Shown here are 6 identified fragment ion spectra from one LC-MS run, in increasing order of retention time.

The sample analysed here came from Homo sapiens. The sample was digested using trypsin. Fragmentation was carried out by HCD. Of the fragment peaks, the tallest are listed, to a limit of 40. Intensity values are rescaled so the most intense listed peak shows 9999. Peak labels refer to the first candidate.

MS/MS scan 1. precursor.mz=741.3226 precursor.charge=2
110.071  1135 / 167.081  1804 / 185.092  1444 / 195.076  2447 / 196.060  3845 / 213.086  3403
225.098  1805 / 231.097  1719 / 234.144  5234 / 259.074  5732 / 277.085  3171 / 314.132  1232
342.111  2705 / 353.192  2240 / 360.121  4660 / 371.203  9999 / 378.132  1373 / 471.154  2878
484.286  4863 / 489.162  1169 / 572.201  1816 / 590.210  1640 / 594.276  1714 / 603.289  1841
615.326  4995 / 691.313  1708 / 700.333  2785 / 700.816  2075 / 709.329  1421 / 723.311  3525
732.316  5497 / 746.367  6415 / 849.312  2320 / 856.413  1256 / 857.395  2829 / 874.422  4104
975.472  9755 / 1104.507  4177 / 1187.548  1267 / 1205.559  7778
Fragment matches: 234.144: y2, 371.203: y3, 484.286: y4, 615.326: y5, 746.367: y6, 874.422: y7, 975.472: y8, 1104.507: y9, 1205.559: y10, 603.289: y10++, 277.085: b2, 378.132: b3, 353.192: y3-H2O, 856.413: y7-H2O, 857.395: y7-NH3, 1187.548: y10-H2O, 594.276: y10-H2O++, 213.086: b2-CH4SO, 259.074: b2-H2O, 314.132: b3-CH4SO, 360.121: b3-H2O, 489.162: b4-H2O, 590.210: b5-H2O, 849.312: b7-H2O, 709.329: precursor-CH4SO++, 732.316: precursor-H2O++, 225.098: internal HS, 231.097: internal TE, 110.071: H immonium
Candidate: EM[Oxidation]TETQMMIHSK, firm, 99%
Modified residues: oxidation on M2
Protein: G-protein coupled receptor 183 (GPR183, P32249)

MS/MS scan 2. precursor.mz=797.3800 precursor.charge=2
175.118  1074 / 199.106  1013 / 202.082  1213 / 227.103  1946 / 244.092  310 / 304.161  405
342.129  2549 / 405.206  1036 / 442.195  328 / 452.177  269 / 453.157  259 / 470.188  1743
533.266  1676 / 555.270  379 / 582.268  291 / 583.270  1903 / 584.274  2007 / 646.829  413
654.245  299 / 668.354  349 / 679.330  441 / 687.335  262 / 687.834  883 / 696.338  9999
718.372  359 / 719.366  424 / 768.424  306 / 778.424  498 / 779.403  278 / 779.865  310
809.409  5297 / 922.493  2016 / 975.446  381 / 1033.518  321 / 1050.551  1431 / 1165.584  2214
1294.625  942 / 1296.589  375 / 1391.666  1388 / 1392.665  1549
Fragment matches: 175.118: y1, 304.161: y2, 405.206: y3, 533.266: y4, 696.338: y5, 809.409: y6, 922.493: y7, 1050.551: y8, 1165.584: y9, 1294.625: y10, 1391.666: y11, 202.082: b2, 1033.518: y8-NH3, 687.335: y11-H2O++, 687.834: y11-NH3++, 654.245: b6-NH3, 199.106: internal PE-CO, 227.103: internal PE, 244.092: internal DQ, 342.129: internal PED, 470.188: internal PEDQ, 583.270: internal PEDQI, 584.274: internal PEDQI 13C, 1392.665: y11 13C
Candidate: SNPEDQILYQTER with an M+1 precursor, good, 90%
Modified residues: none
Protein: Malectin (MLEC, Q14165)

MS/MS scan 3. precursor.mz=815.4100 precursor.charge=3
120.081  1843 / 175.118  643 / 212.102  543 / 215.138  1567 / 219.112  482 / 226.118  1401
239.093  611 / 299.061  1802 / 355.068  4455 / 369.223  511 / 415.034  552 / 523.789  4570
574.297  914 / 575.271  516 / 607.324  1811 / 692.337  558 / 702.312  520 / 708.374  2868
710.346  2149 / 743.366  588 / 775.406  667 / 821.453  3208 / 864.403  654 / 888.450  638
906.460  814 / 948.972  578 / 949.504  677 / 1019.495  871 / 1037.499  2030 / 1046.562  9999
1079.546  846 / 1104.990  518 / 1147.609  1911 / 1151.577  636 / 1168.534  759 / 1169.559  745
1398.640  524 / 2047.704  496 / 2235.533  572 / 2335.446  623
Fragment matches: 175.118: y1, 607.324: y5, 708.374: y6, 821.453: y7, 949.504: y8, 1046.562: y9, 523.789: y9++, 1147.609: y10, 710.346: b6, 906.460: b8, 1037.499: b9, 1168.534: b10, 692.337: b6-H2O, 888.450: b8-H2O, 1019.495: b9-H2O, 215.138: internal TL, 226.118: internal PQ
Candidate: EQTLHTPVMMQTPQLTSTIMR with an M+1 precursor, good, 90%
Modified residues: none
Protein: Cohesin subunit SA-2 (STAG2, Q8N3U4)

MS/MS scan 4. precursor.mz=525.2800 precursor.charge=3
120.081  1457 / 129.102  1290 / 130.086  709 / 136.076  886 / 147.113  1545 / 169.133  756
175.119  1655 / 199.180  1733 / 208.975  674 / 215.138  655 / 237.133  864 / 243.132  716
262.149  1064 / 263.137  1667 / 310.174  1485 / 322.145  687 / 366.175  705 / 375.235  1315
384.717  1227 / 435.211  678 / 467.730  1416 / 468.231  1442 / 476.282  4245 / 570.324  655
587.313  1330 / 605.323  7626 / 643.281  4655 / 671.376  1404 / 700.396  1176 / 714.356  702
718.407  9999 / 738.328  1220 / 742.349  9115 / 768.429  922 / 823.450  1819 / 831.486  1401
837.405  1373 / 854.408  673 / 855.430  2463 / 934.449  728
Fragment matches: 175.119: y1, 262.149: y2, 375.235: y3, 476.282: y4, 605.323: y5, 718.407: y6, 831.486: y7, 237.133: b2, 366.175: b3, 643.281: b5, 322.145: b5++, 742.349: b6, 855.430: b7, 587.313: y5-H2O, 700.396: y6-H2O, 714.356: a6, 215.138: internal TL, 243.132: internal LE, 136.076: Y immonium
Candidate: VHEYNVLLETLSR with an M+1 precursor, good, 90%
Modified residues: none
Protein: Alpha-2-macroglobulin receptor-associated protein (LRPAP1, P30533)

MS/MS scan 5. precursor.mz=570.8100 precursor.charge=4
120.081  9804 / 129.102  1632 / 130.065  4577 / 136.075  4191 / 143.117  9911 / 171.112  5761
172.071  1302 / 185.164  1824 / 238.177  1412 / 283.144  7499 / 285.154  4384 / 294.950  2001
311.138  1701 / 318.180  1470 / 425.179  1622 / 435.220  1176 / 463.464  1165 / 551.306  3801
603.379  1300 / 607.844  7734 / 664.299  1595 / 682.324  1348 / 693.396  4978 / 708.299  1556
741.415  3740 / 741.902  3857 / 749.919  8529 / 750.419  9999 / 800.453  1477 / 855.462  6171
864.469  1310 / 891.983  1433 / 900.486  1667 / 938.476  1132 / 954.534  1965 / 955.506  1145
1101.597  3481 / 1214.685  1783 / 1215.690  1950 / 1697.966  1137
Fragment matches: 603.379: y5, 855.462: y7, 954.534: y8, 1101.597: y9, 551.306: y9++, 1214.685: y10, 607.844: y10++, 749.919: y13++, 171.112: b2, 318.180: b3, 682.324: b6, 129.102: y1-H2O, 664.299: b6-H2O, 143.117: a2, 172.071: internal NG, 283.144: internal FY-CO, 285.154: internal NGI, 311.138: internal FY, 425.179: internal FYN, 120.081: F immonium, 136.075: Y immonium, 750.419: y13++ 13C, 1215.690: y10 13C
Candidate: AVFYNSVNGIIFVHDLTNKK with an M+1 precursor, good, 85%
Modified residues: none
Protein: Rab-like protein 3 (RABL3, Q5HYI8)

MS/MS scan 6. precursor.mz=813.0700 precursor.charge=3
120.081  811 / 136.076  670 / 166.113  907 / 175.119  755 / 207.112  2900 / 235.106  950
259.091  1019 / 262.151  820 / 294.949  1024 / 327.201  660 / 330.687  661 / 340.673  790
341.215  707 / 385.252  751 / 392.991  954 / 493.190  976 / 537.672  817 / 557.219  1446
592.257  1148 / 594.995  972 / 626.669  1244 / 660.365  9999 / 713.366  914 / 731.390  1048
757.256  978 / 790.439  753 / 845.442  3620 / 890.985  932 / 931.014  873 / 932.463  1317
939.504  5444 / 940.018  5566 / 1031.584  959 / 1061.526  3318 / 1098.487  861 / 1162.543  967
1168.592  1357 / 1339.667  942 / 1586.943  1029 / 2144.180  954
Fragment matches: 175.119: y1, 262.151: y2, 660.365: y6, 330.687: y6++, 731.390: y7, 845.442: y8, 1061.526: y10, 1162.543: y11, 235.106: b2, 493.190: b4, 592.257: b5, 932.463: b8, 207.112: a2, 259.091: internal EE, 327.201: internal VIN, 341.215: internal INL, 120.081: F immonium
Candidate: SFEEVINLVDQTSENAPTTVSR with an M+1 precursor, good, 90%
Modified residues: none
Protein: Serine/threonine-protein kinase/endoribonuclease IRE1 (ERN1, O75460)